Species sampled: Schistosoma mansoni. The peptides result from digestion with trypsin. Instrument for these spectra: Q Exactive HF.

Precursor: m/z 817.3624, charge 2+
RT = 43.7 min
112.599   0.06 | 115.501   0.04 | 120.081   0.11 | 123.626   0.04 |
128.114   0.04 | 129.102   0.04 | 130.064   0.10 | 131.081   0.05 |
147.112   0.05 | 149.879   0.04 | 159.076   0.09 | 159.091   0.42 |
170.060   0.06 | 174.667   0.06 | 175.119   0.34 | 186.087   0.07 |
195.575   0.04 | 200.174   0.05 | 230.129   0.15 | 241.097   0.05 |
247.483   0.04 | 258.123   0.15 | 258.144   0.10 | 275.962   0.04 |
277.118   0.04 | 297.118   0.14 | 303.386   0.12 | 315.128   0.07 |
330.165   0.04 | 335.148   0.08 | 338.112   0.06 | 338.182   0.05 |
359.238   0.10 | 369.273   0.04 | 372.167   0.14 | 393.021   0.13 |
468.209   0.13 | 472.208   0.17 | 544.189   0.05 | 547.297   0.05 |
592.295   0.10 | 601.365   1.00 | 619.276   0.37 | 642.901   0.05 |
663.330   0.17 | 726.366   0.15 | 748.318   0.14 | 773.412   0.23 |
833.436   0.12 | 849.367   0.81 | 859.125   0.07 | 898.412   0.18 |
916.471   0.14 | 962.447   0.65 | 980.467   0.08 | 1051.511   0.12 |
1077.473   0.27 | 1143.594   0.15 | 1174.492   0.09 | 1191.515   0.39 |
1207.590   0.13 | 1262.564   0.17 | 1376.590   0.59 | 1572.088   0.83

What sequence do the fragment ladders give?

The neutral mass of the precursor (m/z 817.3624, 2+) is 1632.710 Da.

We read the y series from the C-terminus, starting from water plus a proton (19.018):
y1 175.119: +156.101 = R
y2 335.148: +160.029 = C(+57.02)
y3 472.208: +137.060 = H
y4 619.276: +147.068 = F
y5 748.318: +129.042 = E
y6 849.367: +101.049 = T
y7 962.447: +113.080 = L/I
y8 1077.473: +115.026 = D
y9 1191.515: +114.042 = N
y10 1262.564: +71.049 = A
y11 1376.590: +114.026 = N
Taking the last y ion from MH+ leaves 257.13 = a gap consistent with A + W, or E + K

b series from the N-terminal end, starting value H+ (1.007):
b2 258.123: +257.116 = a gap consistent with A + W, or E + Q
b3 372.167: +114.044 = N

Partial sequence: (257.116 Da)NANDLTEFHC[+57.0215]R. L stands for leucine or isoleucine, which have the same mass.

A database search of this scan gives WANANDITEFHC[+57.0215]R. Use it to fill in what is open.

257.116 Da is WA, whose residues add up to 257.116.
Its calculated mass is 1632.710 Da, and the precursor gives 1632.710.

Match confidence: almost certain, 99%
Identified fragments: 120.081 -> Imm-F; 159.091 -> Imm-W; 175.119 -> y1; 186.087 -> int AN; 230.129 -> a2; 258.123 -> b2; 277.118 -> int EF; 330.165 -> int DIT; 335.148 -> y2; 372.167 -> b3; 472.208 -> y3; 619.276 -> y4; 748.318 -> y5; 849.367 -> y6; 962.447 -> y7; 1077.473 -> y8; 1174.492 -> y9-NH3; 1191.515 -> y9; 1262.564 -> y10; 1376.590 -> y11
Likely co-fragmented peptide: QADIGVAM[+15.9949]GIAGSDVSK [z=2] - 147.112 -> y1; 315.128 -> b3; 592.295 -> y6; 663.330 -> y7; 833.436 -> y9; 980.467 -> y10; 1051.511 -> y11; 1207.590 -> y13